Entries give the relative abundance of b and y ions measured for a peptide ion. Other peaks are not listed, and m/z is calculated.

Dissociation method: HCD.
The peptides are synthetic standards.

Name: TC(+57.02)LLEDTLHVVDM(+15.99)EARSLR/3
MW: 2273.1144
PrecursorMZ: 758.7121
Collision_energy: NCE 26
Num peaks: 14
175.119 62 y1
262.086 397 b2
375.170 287 b3
439.729 66 y7²⁺
596.311 113 y10²⁺
664.841 96 y11²⁺
721.383 114 y12²⁺
732.323 56 b6
771.906 78 y13²⁺
829.420 314 y14²⁺
893.941 902 y15²⁺
950.483 877 y16²⁺
1007.025 999 y17²⁺
1182.582 61 b10

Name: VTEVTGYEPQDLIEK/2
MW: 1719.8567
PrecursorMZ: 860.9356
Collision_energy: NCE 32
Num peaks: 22
147.113 46 y1
201.123 361 b2
276.155 106 y2
330.166 463 b3
389.239 100 y3
421.735 26 y7²⁺
429.234 94 b4
502.324 172 y4
530.282 34 b5
587.304 28 b6
617.350 124 y5
696.356 123 y12²⁺
745.409 27 y6
750.367 21 b7
842.462 999 y7
879.409 14 b8
971.504 266 y8
1134.568 165 y9
1191.589 517 y10
1292.637 628 y11
1391.705 136 y12
1520.748 52 y13

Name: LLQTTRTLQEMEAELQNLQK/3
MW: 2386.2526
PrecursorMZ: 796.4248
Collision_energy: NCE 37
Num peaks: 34
147.113 705 y1
227.175 801 b2
275.171 500 y2
355.234 241 b3
388.255 550 y3
407.743 38 b7²⁺
456.282 108 b4
502.298 999 y4
528.314 134 b9²⁺
536.785 82 y9²⁺
592.835 308 b10²⁺
630.357 669 y5
713.430 162 b6
722.877 57 b12²⁺
743.441 951 y6
758.395 43 b13²⁺
814.478 334 b7
872.484 563 y7
927.562 478 b8
943.521 872 y8
966.496 86 y16²⁺
1000.510 36 b17²⁺
1017.020 186 y17²⁺
1055.621 489 b9
1072.563 706 y9
1081.050 188 y18²⁺
1137.592 46 y19²⁺
1184.663 823 b10
1203.604 170 y10
1315.704 168 b11
1332.646 109 y11
1444.746 143 b12
1515.784 69 b13
1644.826 92 b14

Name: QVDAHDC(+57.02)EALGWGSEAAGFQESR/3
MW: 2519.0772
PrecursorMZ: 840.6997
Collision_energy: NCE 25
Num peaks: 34
175.119 64 y1
262.151 140 y2
343.161 27 b3
391.194 109 y3
513.701 128 b9²⁺
519.252 214 y4
551.257 40 b5
570.243 64 b10²⁺
598.754 150 b11²⁺
662.799 114 y12²⁺
666.321 207 y5
691.310 114 y13²⁺
691.793 259 b12²⁺
720.304 238 b13²⁺
723.342 999 y6
747.852 69 y14²⁺
763.820 84 b14²⁺
794.379 731 y7
828.341 92 b15²⁺
863.860 110 b16²⁺
865.416 689 y8
899.378 68 b17²⁺
955.357 87 b8
994.459 257 y9
1026.395 313 b9
1081.491 249 y10
1138.512 601 y11
1139.479 691 b10
1196.500 513 b11
1196.517 513 y22²⁺
1324.592 45 y12
1381.613 125 y13
1382.579 205 b12
1439.601 75 b13

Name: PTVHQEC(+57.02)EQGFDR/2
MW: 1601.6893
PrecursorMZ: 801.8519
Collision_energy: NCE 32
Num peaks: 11
175.119 147 y1
199.108 94 b2
298.176 80 b3
435.235 120 b4
622.294 85 y5
653.267 999 y10²⁺
702.802 101 y11²⁺
911.368 115 y7
1040.410 512 y8
1168.469 704 y9
1305.528 440 y10

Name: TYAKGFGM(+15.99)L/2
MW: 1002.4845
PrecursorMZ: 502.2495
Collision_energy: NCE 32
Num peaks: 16
132.102 227 y1
265.118 465 b2
279.137 90 y2
336.155 129 b3
336.159 129 y3
363.184 20 b7²⁺
436.702 20 b8²⁺
464.250 12 b4
483.227 32 y4
521.272 25 b5
540.249 103 y5
668.340 226 b6
668.344 226 y6
725.362 333 b7
739.381 999 y7
902.444 120 y8

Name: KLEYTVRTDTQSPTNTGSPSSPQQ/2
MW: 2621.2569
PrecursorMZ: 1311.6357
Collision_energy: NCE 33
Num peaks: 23
147.076 25 y1
275.135 73 y2
371.229 25 b3
372.188 999 y3
459.220 162 y4
643.305 791 y6
730.337 96 y7
734.408 27 b6
787.358 54 y8
888.406 29 y9
890.509 64 b7
990.487 76 b18²⁺
1002.449 25 y10
1082.529 35 b20²⁺
1106.584 96 b9
1126.046 77 b21²⁺
1126.525 47 y21²⁺
1200.549 96 y12
1207.632 22 b10
1238.601 53 b23²⁺
1247.588 26 y23²⁺
1335.690 72 b11
1422.722 65 b12

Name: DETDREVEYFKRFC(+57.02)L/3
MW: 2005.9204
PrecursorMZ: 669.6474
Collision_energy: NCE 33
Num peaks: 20
132.102 999 y1
245.077 554 b2
292.133 132 y2
362.202 155 y5²⁺
373.651 115 b6²⁺
435.736 264 y6²⁺
517.268 332 y7²⁺
595.302 339 y4
617.253 70 b5
723.397 587 y5
746.295 367 b6
773.895 128 y11²⁺
784.871 115 b12²⁺
831.409 160 y12²⁺
845.364 235 b7
870.465 549 y6
881.933 338 y13²⁺
974.406 506 b8
1033.529 306 y7
1137.469 114 b9

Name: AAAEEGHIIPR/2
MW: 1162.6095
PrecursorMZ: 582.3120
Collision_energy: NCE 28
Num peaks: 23
143.081 288 b2
175.119 80 y1
214.119 224 b3
272.172 801 y2
318.203 95 y5²⁺
343.161 147 b4
346.714 103 y6²⁺
385.256 457 y3
411.235 194 y7²⁺
472.204 54 b5
475.756 272 y8²⁺
498.340 335 y4
511.275 999 y9²⁺
529.225 15 b6
546.793 410 y10²⁺
635.399 288 y5
666.284 213 b7
692.420 645 y6
779.368 369 b8
821.463 534 y7
892.452 441 b9
950.505 310 y8
1021.543 300 y9

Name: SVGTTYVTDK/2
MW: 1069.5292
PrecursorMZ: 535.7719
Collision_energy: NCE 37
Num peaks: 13
147.113 215 y1
187.108 616 b2
244.129 152 b3
262.140 275 y2
345.177 69 b4
363.187 923 y3
363.687 7 y6²⁺
462.256 425 y4
625.319 308 y5
708.356 38 b7
726.367 267 y6
827.415 103 y7
884.436 999 y8

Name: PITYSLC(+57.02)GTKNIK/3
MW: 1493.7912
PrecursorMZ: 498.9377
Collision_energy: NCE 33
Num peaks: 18
147.113 544 y1
211.144 429 b2
260.197 100 y2
312.192 177 b3
374.240 96 y3
410.721 207 y7²⁺
467.263 166 y8²⁺
475.255 72 b4
510.779 510 y9²⁺
562.287 126 b5
592.311 370 y10²⁺
618.308 109 b11²⁺
642.834 999 y11²⁺
660.404 570 y6
699.376 360 y12²⁺
820.435 606 y7
933.519 216 y8
1020.551 623 y9

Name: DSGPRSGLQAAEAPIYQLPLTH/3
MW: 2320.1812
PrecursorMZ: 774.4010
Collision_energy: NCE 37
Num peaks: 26
129.066 20 y2²⁺
156.077 591 y1
203.066 53 b2
257.124 465 y2
370.208 47 y3
385.693 99 b8²⁺
436.237 30 y7²⁺
449.723 462 b9²⁺
467.261 999 y4
485.241 537 b10²⁺
513.242 35 b5
520.760 97 b11²⁺
541.306 106 y9²⁺
580.345 235 y5
600.274 14 b6
657.295 48 b7
708.404 41 y6
770.379 289 b8
871.467 246 y7
898.438 298 b9
969.475 233 b10
984.551 41 y8
1040.512 119 b11
1081.604 135 y9
1169.555 238 b12
1240.592 135 b13

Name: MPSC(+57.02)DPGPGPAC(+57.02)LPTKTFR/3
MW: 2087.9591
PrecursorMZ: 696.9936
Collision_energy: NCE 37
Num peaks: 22
175.119 371 y1
276.169 72 y4²⁺
322.187 55 y2
375.219 115 y6²⁺
423.235 58 y3
551.330 82 y4
591.190 102 b5
595.821 189 y10²⁺
624.332 114 y11²⁺
652.378 141 y5
672.858 260 y12²⁺
701.369 128 y13²⁺
745.264 220 b7
749.430 999 y6
749.895 222 y14²⁺
862.515 197 y7
899.339 258 b9
1022.545 216 y8
1093.582 125 y9
1190.635 167 y10
1247.656 135 y11
1344.709 92 y12